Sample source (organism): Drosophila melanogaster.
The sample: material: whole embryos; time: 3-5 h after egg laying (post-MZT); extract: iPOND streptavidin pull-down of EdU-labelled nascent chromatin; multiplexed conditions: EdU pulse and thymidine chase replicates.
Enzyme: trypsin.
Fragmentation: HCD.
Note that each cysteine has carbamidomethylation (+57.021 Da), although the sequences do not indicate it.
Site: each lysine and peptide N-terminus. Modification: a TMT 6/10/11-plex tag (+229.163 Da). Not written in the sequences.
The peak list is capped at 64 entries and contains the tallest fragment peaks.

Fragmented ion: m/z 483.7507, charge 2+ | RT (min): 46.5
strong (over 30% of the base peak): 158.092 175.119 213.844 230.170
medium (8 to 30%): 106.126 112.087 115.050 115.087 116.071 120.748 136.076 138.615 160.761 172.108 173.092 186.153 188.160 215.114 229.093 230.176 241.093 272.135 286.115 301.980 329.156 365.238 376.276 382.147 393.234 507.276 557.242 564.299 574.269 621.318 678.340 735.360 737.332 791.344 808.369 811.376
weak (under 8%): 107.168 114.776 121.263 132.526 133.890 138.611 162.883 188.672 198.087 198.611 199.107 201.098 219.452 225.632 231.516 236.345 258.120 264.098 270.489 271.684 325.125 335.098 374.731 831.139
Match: YGGGGGGGR, 0.85; YNGNGGR, 0.10
Chemical formula: C37[13C]4H64N13[15N]O13
Calculated mass: 965.4882 Da
Error: -1.4 ppm
Intensity explained: 48%
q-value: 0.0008
Neutral mass: 965.487 Da
Residues whose order the peaks leave open: none
Fragment annotation, assuming the first: 112.087: imm(R-NH3), 136.076: imm(Y), 158.092: y1-NH3, 175.119: y1, 215.114: y2-NH3, 229.093: int GGGG, 230.170: intact tag, 272.135: y3-NH3, 329.156: y4-NH3, 365.238: a1, 393.234: b1, 507.276: b3, 557.242: y8-NH3, 564.299: b4, 574.269: y8, 621.318: b5, 678.340: b6, 735.360: b7